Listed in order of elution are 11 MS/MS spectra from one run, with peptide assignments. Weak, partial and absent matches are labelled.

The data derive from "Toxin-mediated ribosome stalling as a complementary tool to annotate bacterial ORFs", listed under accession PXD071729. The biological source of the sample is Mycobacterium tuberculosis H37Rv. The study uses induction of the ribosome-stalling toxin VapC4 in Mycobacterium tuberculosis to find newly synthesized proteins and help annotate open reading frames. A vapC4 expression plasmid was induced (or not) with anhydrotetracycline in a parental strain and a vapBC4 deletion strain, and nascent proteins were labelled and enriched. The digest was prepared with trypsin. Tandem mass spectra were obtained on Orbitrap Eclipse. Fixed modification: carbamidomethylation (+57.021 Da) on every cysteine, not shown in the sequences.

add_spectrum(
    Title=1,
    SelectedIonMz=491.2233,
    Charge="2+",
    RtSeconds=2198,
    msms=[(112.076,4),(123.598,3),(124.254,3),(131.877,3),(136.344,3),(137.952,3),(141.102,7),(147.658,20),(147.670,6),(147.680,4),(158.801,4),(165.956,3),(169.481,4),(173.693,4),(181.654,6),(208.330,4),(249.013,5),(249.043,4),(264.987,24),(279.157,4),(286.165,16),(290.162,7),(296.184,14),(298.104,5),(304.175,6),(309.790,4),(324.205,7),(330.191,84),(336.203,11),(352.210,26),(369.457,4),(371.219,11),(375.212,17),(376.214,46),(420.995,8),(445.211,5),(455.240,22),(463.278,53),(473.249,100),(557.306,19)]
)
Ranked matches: unidentified

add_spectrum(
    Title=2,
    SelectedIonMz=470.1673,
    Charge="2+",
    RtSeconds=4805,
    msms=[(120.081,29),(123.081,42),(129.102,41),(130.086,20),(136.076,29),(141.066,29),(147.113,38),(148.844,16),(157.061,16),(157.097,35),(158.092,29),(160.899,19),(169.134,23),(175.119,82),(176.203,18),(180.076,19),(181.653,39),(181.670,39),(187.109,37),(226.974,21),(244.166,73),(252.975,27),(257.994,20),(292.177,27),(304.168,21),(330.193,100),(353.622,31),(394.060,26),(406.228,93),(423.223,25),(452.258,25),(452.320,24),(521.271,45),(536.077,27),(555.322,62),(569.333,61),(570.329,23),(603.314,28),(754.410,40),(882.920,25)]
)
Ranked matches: none found

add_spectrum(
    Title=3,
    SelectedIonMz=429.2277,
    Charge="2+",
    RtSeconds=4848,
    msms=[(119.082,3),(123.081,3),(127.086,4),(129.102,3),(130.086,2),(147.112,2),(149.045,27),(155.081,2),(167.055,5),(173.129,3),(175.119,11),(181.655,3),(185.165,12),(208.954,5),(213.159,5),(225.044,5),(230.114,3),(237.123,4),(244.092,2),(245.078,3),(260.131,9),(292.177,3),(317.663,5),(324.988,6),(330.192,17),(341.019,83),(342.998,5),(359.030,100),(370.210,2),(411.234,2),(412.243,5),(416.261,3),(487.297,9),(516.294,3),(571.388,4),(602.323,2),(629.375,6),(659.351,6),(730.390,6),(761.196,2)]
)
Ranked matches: no reliable match

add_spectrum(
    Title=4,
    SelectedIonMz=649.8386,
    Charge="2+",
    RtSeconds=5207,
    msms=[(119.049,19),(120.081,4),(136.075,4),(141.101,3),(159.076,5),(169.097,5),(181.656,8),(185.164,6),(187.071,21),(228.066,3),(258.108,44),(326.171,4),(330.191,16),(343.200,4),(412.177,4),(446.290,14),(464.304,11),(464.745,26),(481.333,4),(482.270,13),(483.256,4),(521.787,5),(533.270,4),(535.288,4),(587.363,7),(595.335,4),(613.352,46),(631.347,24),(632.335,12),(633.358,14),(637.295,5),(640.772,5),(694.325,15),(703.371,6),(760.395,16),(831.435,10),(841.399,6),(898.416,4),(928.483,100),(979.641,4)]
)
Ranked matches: no confident match

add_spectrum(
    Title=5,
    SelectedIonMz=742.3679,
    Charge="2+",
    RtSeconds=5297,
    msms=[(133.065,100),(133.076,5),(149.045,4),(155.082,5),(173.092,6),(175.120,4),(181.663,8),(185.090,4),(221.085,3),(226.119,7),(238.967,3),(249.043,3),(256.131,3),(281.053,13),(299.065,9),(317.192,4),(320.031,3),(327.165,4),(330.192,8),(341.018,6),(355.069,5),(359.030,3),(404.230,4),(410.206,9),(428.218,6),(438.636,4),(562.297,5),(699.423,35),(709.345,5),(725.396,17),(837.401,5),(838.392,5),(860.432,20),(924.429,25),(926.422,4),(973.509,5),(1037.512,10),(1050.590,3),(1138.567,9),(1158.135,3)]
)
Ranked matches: unknown

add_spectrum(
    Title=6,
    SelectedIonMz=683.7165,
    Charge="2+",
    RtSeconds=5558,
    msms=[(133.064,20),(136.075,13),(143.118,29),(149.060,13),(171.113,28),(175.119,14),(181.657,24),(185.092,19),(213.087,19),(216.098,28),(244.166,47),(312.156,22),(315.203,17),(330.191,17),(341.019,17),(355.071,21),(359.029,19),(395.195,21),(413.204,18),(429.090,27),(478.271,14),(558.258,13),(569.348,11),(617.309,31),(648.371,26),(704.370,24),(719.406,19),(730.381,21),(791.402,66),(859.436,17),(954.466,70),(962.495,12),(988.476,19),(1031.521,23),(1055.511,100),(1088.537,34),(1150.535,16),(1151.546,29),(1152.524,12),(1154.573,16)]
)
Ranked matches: unknown

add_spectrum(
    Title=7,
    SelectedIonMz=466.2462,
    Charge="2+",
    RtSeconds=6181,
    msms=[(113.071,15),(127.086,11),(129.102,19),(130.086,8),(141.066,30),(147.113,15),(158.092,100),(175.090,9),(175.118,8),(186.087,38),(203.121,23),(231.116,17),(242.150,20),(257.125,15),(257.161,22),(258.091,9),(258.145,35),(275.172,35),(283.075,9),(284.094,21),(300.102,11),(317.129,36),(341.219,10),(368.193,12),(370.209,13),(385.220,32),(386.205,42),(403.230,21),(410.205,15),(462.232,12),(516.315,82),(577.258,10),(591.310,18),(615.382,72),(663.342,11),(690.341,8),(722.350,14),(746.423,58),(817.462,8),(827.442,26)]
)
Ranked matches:
- [Acetyl]-AKLDATDR, 70%
- anything else, 30%
Annotated peaks:
mz,ion
175.118,y1+
462.232,y4+
577.258,y5+
690.341,y6+
242.150,b2+
158.092,y1-NH3+
Probable second peptide in the scan: NAMVLQQK (2+), giving y1+ 147.113, b2+ 186.087, y2+ 275.172, b3+ 317.129, y3+ 403.230, y4+ 516.315, y5+ 615.382, y6+ 746.423, y7+ 817.462

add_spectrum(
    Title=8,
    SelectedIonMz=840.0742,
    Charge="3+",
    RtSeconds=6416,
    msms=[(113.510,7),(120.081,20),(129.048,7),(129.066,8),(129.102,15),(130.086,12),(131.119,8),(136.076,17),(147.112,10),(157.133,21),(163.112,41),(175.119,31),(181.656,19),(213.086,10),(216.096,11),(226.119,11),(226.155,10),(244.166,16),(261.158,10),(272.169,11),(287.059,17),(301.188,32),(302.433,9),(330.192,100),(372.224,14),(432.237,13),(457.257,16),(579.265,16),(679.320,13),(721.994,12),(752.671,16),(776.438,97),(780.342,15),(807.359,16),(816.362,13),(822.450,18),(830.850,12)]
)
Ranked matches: not identified

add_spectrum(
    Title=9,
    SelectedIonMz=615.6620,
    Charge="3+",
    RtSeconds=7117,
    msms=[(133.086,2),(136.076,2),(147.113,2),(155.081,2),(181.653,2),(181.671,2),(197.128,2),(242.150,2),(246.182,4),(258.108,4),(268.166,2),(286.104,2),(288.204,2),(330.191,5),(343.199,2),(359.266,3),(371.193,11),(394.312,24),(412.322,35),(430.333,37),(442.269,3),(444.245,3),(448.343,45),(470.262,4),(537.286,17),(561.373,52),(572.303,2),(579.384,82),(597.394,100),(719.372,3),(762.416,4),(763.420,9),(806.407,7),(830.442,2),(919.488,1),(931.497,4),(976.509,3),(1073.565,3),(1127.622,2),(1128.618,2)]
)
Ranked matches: not identified
Some peaks fit a peptide that may have been co-isolated: GTPGLSFGAPEAK (2+), giving y1+ 147.113, y4+ 444.245, y6+ 572.303, y7+ 719.372, y8+ 806.407, y9+ 919.488, y10+ 976.509, y11+ 1073.565

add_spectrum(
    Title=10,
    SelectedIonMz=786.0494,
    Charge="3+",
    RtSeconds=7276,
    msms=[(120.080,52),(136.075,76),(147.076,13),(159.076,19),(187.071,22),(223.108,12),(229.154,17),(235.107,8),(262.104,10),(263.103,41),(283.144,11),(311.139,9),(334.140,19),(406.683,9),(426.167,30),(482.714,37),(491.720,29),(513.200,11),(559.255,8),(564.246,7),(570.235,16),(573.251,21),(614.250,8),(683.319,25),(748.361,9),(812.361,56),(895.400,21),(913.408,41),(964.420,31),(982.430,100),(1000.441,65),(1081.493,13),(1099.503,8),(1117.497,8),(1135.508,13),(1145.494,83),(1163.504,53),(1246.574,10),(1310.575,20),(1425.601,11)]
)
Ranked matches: no confident match
Some peaks fit a peptide that may have been co-isolated: AVHDM[Oxidation]LETSYFDAG (2+), giving y2+ 147.076, y3+ 262.104, b5+ 570.235, b6+ 683.319, b7+ 812.361, b8+ 913.408, b9+ 1000.441, b10+ 1163.504, b11+ 1310.575, b12+ 1425.601

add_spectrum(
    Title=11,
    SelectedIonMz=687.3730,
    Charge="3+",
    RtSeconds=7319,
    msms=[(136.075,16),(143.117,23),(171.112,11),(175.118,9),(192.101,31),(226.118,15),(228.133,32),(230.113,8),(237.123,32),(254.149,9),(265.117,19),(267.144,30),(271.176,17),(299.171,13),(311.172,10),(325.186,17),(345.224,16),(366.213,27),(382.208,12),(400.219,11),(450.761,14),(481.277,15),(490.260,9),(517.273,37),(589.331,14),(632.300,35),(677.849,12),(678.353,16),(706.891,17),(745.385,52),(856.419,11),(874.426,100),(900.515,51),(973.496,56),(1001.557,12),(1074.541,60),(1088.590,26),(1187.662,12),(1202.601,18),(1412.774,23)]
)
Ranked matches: unidentified
Some peaks fit a peptide that may have been co-isolated: GLGATVELDGDVAR (2+), giving b2+ 171.112, y1+ 175.118, b3+ 228.133, b4+ 299.171, y3+ 345.224, b5+ 400.219, y5+ 517.273, y6+ 632.300, y7+ 745.385, y8+ 874.426, y9+ 973.496, y10+ 1074.541, y12+ 1202.601